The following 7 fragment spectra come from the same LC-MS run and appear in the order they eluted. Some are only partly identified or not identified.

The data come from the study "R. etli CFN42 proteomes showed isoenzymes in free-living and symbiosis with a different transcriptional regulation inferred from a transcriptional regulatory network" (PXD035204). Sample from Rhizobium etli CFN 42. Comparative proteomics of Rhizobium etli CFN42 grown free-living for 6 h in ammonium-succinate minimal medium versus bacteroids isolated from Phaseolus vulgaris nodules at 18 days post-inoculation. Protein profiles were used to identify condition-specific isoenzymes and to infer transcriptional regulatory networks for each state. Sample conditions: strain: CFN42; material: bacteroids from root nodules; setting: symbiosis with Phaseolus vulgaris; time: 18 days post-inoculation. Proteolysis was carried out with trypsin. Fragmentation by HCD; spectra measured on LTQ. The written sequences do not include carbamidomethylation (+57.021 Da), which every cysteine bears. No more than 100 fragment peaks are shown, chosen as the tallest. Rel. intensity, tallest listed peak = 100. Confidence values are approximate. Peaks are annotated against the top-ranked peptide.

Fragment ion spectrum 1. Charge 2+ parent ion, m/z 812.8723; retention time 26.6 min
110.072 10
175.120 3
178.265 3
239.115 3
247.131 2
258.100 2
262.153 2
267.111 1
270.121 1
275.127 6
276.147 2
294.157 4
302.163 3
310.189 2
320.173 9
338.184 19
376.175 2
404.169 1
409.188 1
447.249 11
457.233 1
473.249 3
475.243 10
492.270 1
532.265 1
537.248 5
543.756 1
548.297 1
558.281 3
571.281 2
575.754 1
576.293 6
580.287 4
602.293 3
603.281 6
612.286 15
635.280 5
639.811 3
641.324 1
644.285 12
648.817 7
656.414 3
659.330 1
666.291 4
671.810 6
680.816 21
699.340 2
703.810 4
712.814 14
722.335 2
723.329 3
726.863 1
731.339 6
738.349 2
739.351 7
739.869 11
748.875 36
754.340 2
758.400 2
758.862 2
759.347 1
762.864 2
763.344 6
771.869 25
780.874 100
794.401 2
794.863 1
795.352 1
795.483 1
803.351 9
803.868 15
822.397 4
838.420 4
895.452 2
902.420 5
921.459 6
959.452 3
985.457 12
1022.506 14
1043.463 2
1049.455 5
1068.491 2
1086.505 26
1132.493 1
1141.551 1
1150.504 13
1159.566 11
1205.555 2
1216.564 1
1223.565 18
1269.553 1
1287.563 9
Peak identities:
780.87 parent-CH4SO++
1086.51 y9-CH4SO
680.82 y11-CH4SO++
338.18 b3
1223.57 y10-CH4SO
803.87 parent-H2O++
612.29 y10-CH4SO++
712.81 y11++
1150.50 y9
644.29 y10++
985.46 y8-CH4SO
447.25 a4
475.24 b4
110.07 imm H
803.35 y6
320.17 b3-H2O
1287.56 y10
739.35 y6-CH4SO
763.34 y12++
731.34 y12-CH4SO++
576.29 b5
537.25 y4
902.42 y7
1049.46 y8
635.28 y10-H2O++
666.29 y5
703.81 y11-H2O++
822.40 b7
838.42 y7-CH4SO
723.33 b6
959.45 b8
602.29 y5-CH4SO
473.25 y4-CH4SO
175.12 y1
558.28 b5-H2O
758.40 b7-CH4SO
895.45 b8-CH4SO
754.34 y12-H2O++
310.19 a3
262.15 y2
794.40 a7
376.18 internal THH
548.30 a5
659.33 b6-CH4SO
409.19 y3
1216.56 b10
457.23 b4-H2O
1132.49 y9-H2O
543.76 y9-CH4SO++
1269.55 y10-H2O
575.75 y9++
Likeliest peptide: VTHHTM[+15.9949]VHEQM[+15.9949]SR, probability 0.99
Modifications: oxidation on M6 and oxidation on M11; Intensity explained: 69%

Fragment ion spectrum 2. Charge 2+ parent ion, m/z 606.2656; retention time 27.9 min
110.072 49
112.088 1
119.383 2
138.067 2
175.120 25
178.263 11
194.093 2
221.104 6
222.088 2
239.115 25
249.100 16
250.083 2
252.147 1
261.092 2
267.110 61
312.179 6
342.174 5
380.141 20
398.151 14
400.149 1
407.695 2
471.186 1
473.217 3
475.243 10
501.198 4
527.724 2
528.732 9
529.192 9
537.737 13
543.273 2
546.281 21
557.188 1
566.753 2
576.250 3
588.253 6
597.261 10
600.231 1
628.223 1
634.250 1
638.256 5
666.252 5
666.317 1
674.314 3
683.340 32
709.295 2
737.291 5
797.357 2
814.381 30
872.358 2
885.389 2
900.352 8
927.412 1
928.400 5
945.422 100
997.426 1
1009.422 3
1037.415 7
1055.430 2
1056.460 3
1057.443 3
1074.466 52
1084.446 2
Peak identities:
945.42 y7
267.11 b2
1074.47 y8
110.07 imm H
683.34 y5
814.38 y6
175.12 y1
239.12 a2
546.28 y4
380.14 b3-H2O
249.10 b2-H2O
398.15 b3
537.74 y8++
475.24 y3
597.26 parent-H2O++
529.19 b4
528.73 y8-H2O++
900.35 b7
1037.42 b8
312.18 y2
928.40 y7-NH3
737.29 b6
666.25 b5
638.26 a5
342.17 y5++
501.20 a4
473.22 y7++
1009.42 a8
1057.44 y8-NH3
1056.46 y8-H2O
872.36 a7
407.70 y6++
709.30 a6
261.09 internal EM
797.36 y6-NH3
400.15 internal MMH
666.32 y5-NH3
112.09 imm R-NH3
471.19 internal MMHA
Likeliest peptide: HEMMHAYHR, probability 0.99
Modifications: none; Intensity explained: 91%

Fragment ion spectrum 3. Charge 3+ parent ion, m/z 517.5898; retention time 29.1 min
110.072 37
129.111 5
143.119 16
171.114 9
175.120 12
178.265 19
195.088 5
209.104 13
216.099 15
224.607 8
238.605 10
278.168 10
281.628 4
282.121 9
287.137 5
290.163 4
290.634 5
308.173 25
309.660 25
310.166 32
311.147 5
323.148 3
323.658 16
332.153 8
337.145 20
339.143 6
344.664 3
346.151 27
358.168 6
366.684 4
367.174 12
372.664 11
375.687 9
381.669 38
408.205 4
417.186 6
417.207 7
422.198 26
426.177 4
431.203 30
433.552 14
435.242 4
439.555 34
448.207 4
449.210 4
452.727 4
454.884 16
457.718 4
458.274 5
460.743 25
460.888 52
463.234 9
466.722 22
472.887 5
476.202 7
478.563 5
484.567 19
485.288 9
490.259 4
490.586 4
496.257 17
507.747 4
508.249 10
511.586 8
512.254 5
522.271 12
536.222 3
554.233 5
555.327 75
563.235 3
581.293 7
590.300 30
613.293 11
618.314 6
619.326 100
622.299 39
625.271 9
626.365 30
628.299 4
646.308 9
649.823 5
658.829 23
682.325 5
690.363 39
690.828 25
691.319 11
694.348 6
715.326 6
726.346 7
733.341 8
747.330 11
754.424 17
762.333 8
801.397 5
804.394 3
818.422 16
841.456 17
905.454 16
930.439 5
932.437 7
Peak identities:
619.33 y5
555.33 y5-CH4SO
460.89 y13+++
622.30 y12++
690.36 y6
110.07 imm H
310.17 y5++
590.30 y12-CH4SO++
431.20 b9++
626.37 y6-CH4SO
422.20 b9-H2O++
690.83 y13++
308.17 b3
658.83 y13-CH4SO++
466.72 b10++
484.57 y14+++
754.42 y7-CH4SO
841.46 y8-CH4SO
496.26 parent-CH4SO+++
818.42 y7
143.12 a2
323.66 b7++
905.45 y8
216.10 internal SQ
209.10 internal AH
175.12 y1
367.17 b8++
522.27 y4
613.29 y12-H2O++
278.17 y5-CH4SO++
282.12 internal GSH
646.31 b7
171.11 b2
511.59 parent-H2O+++
733.34 b8
932.44 b10
726.35 y14++
618.31 a7
694.35 y14-CH4SO++
358.17 b8-H2O++
339.14 internal HGGS
715.33 b8-H2O
287.14 internal SQA
458.27 y4-CH4SO
195.09 internal HG
801.40 y7-NH3
290.16 b3-H2O
435.24 y3
457.72 b10-H2O++
628.30 b7-H2O
323.15 internal AHGG
Likeliest peptide: VAHGGSHSQAPSLM[+15.9949]R, probability 0.99
Modifications: oxidation on M14; Intensity explained: 67%

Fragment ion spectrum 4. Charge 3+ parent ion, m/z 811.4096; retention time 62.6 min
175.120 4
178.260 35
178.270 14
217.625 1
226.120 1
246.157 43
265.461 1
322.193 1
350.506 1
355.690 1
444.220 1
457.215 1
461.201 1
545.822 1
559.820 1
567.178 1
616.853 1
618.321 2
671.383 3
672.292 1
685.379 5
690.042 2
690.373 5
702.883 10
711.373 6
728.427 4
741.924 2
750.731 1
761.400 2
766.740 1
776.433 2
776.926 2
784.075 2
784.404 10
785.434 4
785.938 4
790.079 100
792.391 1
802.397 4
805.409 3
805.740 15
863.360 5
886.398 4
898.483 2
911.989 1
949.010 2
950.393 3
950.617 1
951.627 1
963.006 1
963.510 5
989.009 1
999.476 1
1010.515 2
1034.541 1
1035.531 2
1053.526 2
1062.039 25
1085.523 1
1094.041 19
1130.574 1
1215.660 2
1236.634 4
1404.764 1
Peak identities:
790.08 parent-CH4SO+++
246.16 y2
1094.04 b19++
805.74 parent-NH3+++
711.37 y18+++
685.38 b12++
863.36 y7
886.40 y8-CH4SO
785.94 b14++ M+1
175.12 y1
785.43 b14++
950.39 y8
805.41 parent-H2O+++
741.92 b13++
898.48 b16++
776.93 b14-NH3++
776.43 b14-H2O++
1215.66 b11-NH3
616.85 b11++
963.01 b17++
1085.52 b19-NH3++
999.48 y9-CH4SO
457.22 b4
444.22 y4-CH4SO
355.69 b6++
Likeliest peptide: ANDRPRPVVLNHLSPEEM[+15.9949]DAR, probability 0.99
Modifications: oxidation on M18; Intensity explained: 60%

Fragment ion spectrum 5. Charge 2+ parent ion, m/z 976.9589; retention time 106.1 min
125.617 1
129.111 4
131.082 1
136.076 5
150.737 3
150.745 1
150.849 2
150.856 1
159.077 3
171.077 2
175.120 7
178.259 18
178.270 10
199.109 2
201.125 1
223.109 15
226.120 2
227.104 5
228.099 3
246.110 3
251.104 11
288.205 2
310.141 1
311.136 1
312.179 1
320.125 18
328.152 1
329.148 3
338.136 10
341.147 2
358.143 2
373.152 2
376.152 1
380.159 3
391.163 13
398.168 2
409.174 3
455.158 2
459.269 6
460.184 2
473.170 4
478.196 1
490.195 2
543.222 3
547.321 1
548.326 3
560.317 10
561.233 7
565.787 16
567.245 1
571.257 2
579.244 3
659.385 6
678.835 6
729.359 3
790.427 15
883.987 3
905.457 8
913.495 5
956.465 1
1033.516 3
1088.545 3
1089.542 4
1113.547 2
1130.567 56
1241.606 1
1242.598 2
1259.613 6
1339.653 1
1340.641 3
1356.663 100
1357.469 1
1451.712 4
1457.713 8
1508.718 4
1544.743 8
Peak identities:
1356.66 y12
1130.57 y10
320.13 b3-H2O
565.79 y10++
790.43 y7
223.11 a2
391.16 b4-H2O
251.10 b2
560.32 y5
338.14 b3
1544.74 y14
1457.71 y13
905.46 y8
175.12 y1
659.39 y6
1259.61 y11
678.84 y12++
459.27 y4
136.08 imm Y
227.10 internal PE
159.08 internal SA
579.24 b6-H2O
228.10 internal SAS-H2O
729.36 y13++
409.17 b4
1033.52 y9
246.11 internal SAS
341.15 internal PQD
199.11 internal TP
571.26 internal PQDMV
1113.55 y10-NH3
226.12 internal PQ
288.21 y2
478.20 b5-H2O
131.08 internal SA-CO
1241.61 y11-H2O
328.15 internal TPE
201.13 internal VT
567.25 internal PEPQD
310.14 a3
Likeliest peptide: SYSASTPEPQDMVTGNIR, probability 0.99
Modifications: none; Intensity explained: 76%

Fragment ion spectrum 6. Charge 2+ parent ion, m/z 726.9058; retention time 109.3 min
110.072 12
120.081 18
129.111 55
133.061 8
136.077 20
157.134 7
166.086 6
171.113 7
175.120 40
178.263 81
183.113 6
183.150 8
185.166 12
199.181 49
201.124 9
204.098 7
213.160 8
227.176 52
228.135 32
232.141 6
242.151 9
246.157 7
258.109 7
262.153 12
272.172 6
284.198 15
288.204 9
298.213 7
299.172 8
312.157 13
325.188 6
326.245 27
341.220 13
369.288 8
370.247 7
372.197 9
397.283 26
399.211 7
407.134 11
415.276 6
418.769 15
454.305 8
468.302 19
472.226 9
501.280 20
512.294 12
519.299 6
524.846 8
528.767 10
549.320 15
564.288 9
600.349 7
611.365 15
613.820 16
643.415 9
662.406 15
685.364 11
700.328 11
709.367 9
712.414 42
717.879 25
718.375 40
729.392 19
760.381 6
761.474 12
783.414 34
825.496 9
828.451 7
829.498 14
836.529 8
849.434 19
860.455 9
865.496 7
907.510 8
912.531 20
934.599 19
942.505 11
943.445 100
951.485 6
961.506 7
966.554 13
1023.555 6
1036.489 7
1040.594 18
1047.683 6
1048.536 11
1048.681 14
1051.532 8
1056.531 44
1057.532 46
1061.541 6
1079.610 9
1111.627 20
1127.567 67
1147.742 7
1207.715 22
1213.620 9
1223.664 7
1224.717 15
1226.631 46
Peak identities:
943.45 y8
1127.57 y10
227.18 b2
199.18 a2
1226.63 y11
1056.53 y9
175.12 y1
783.41 y7
326.25 b3
397.28 b4
613.82 y11++
611.37 y5
284.20 internal IVA
512.29 y4
262.15 y2
110.07 imm H
528.77 y9++
564.29 y10++
472.23 y8++
709.37 y6-NH3
369.29 a4
399.21 y3
Likeliest peptide: IIVAICGDVLHSR, probability 0.99
Modifications: only the fixed ones; Intensity explained: 37%
Looks chimeric with: AGIGVDNVDIPAASR (2+), giving b3 242.15, b4 299.17, y5 501.28, y7 729.39, y9 942.51, y10 1057.53, y12 1213.62

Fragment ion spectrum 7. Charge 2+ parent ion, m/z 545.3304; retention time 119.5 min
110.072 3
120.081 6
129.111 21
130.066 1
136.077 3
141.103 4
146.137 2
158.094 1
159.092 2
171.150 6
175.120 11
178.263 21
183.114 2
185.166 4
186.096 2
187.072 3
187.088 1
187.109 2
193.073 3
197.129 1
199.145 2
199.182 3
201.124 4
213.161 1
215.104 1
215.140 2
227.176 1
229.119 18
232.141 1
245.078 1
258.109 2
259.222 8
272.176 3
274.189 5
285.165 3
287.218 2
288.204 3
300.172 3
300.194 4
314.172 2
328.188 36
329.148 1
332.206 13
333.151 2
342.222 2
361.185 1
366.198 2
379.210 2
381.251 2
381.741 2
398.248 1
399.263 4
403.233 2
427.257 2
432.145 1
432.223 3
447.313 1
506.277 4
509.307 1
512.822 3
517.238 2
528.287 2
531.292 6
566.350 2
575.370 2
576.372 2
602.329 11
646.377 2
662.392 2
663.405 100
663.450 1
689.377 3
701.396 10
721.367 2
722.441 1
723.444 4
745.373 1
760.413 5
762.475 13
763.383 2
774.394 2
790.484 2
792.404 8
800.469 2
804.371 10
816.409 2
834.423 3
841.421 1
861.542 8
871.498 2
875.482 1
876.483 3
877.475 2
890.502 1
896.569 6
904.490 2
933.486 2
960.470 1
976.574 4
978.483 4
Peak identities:
328.19 b3
229.12 b2
762.48 y6
175.12 y1
861.54 y7
120.08 imm F
274.19 y2
201.12 a2
300.19 a3
976.57 y8
381.74 y6++
158.09 y1-NH3
Likeliest peptide: IDVFGKRVR, probability 0.35; or anything else, probability 0.65